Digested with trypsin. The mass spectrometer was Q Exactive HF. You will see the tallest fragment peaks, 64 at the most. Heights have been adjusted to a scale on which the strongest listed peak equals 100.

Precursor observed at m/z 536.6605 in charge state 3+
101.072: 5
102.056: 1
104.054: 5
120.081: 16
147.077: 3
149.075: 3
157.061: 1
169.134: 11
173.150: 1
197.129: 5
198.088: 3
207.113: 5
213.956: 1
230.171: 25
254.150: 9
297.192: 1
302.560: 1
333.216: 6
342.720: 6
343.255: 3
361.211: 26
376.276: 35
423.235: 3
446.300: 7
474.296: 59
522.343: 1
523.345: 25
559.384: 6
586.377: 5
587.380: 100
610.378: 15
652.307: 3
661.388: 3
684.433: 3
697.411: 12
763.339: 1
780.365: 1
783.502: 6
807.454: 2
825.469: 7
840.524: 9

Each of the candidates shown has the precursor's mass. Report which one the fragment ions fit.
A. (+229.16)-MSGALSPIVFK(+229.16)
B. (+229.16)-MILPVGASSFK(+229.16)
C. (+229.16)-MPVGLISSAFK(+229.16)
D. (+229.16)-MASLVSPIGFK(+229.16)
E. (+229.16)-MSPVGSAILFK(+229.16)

(B)
Count the b and y ions that match: 3 for A, 11 for B, 4 for C, 3 for D and 3 for E.

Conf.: 99%
Ions assigned:
mz,ion
587.380,b3
474.296,b2
376.276,y1
361.211,b1
523.345,y2
230.171,tag ion
120.081,immonium F
610.378,y3
697.411,y4
169.134,int PV-CO
840.524,b6
254.150,int PVG
446.300,a2
825.469,y6
333.216,a1
783.502,b5
559.384,a3
104.054,immonium M
197.129,int PV
684.433,b4
807.454,y6-H2O